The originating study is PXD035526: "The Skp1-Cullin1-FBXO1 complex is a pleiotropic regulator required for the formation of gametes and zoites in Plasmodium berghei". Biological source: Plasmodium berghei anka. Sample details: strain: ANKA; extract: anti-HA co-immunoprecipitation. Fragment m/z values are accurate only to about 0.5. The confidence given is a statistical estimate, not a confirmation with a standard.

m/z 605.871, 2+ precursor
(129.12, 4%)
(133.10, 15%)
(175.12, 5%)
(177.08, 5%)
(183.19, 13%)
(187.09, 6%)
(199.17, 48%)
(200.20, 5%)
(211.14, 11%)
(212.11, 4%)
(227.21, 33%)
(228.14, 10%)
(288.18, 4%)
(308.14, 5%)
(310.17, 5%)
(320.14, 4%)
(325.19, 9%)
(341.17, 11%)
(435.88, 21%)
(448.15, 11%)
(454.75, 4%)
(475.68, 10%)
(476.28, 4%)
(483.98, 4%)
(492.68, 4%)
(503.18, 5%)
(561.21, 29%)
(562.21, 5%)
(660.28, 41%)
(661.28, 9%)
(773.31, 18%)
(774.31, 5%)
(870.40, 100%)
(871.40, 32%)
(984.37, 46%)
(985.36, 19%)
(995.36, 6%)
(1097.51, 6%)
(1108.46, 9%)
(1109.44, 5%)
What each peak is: y1 (175.12), a2 (199.17), b2 (227.21), y2 (288.18), b3 (341.17), y7 2+ (435.88), y3 (448.15), y8 2+ (492.68), y4 (561.21), y4 isotope (562.21), y5 (660.28), y5 isotope (661.28), y6 (773.31), y6 isotope (774.31), y7 (870.40), y7 isotope (871.40), y8 (984.37), y8 isotope (985.36), y9 (1097.51)
Peptide candidates:
* ILNPIVLC(cam)LR: 0.99
Chemical formula: C55H99N15O13S
Monoisotopic mass: 1209.7267 Da
Share of listed intensity explained: 76%
Cleavages seen: 9 of 9
Stretches of unproven order: none